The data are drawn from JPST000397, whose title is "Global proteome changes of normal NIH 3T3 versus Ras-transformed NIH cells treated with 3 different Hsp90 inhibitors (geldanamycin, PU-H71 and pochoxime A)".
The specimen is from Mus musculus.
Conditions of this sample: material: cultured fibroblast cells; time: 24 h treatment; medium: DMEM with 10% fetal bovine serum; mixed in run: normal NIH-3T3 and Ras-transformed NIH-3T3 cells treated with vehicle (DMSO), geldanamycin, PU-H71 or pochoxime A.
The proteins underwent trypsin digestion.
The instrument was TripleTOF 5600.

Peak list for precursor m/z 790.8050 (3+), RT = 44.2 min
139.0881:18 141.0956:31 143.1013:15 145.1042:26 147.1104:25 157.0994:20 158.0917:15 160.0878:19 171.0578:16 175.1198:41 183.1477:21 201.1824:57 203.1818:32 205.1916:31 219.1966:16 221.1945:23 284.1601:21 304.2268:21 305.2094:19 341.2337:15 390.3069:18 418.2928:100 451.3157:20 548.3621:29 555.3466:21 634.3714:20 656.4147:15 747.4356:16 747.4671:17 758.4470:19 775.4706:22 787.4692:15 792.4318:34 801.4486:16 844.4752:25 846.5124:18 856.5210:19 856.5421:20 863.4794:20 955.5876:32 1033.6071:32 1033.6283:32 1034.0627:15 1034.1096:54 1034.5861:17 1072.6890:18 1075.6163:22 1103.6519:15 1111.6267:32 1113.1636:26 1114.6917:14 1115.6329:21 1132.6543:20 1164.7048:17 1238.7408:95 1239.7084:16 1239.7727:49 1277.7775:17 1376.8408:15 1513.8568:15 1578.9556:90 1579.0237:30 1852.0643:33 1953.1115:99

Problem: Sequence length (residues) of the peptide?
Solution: 20 amino acid residues.

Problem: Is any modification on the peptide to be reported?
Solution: Yes, as follows: an iTRAQ 8-plex tag on the N-terminus.

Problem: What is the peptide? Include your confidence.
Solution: (itraq8)-LTSADALRPSVVSITGPLIR
Probability correct: 99%
Other possibilities: none close

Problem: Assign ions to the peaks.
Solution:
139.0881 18 ?
141.0956 31 ?
143.1013 15 ?
145.1042 26 ?
147.1104 25 ?
157.0994 20 ?
158.0917 15 y1-NH3
160.0878 19 ?
171.0578 16 ?
175.1198 41 y1
183.1477 21 ?
201.1824 57 ?
203.1818 32 ?
205.1916 31 ?
219.1966 16 ?
221.1945 23 ?
284.1601 21 internal-PSV
304.2268 21 ?
305.2094 19 tag ion
341.2337 15 ?
390.3069 18 a1
418.2928 100 b1
451.3157 20 ?
548.3621 29 ?
555.3466 21 ?
634.3714 20 ?
656.4147 15 y6
747.4356 16 ?
747.4671 17 ?
758.4470 19 ?
775.4706 22 ?
787.4692 15 ?
792.4318 34 b5
801.4486 16 b13++
844.4752 25 ?
846.5124 18 ?
856.5210 19 y8
856.5421 20 ?
863.4794 20 b6
955.5876 32 y9
1033.6071 32 b18-NH3++
1033.6283 32 ?
1034.0627 15 ?
1034.1096 54 b18-NH3++ isotope
1034.5861 17 ?
1072.6890 18 ?
1075.6163 22 ?
1103.6519 15 ?
1111.6267 32 ?
1113.1636 26 ?
1114.6917 14 ?
1115.6329 21 b8-NH3
1132.6543 20 b8
1164.7048 17 ?
1238.7408 95 y12
1239.7084 16 ?
1239.7727 49 ?
1277.7775 17 ?
1376.8408 15 y13-H2O
1513.8568 15 ?
1578.9556 90 y15
1579.0237 30 ?
1852.0643 33 y18
1953.1115 99 y19

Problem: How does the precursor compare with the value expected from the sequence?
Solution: m/z calculated: 790.8056. Resulting error: -0.7 ppm.

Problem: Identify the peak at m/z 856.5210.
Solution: That's y8 at m/z 856.5210, in other words the last 8 residues (SITGPLIR), charge 1+.

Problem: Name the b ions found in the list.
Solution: b1, b5, b6, b8 and b13.